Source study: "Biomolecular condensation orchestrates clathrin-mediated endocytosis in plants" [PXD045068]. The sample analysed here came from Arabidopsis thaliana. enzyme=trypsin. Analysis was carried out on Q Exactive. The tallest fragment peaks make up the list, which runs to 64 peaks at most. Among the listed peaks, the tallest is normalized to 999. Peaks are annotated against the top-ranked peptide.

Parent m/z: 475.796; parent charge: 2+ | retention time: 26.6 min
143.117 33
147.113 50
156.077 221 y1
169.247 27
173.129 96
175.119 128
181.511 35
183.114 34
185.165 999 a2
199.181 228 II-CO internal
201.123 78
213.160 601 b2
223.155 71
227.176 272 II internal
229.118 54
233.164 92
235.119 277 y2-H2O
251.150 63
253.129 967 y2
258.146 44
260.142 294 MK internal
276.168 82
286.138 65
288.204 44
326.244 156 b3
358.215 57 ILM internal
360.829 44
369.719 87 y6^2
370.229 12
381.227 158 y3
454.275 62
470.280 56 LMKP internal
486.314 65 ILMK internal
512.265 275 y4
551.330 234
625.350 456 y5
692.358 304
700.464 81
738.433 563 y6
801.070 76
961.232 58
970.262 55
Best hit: VIILMKPH
Certainty: very strong, 99%
Next best: none found
Modified residues: none
Monoisotopic mass: 949.5783 Da
Intensity explained: 75%
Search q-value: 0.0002
Observed mass: 949.577 Da
Stretches of unproven order: V1-I2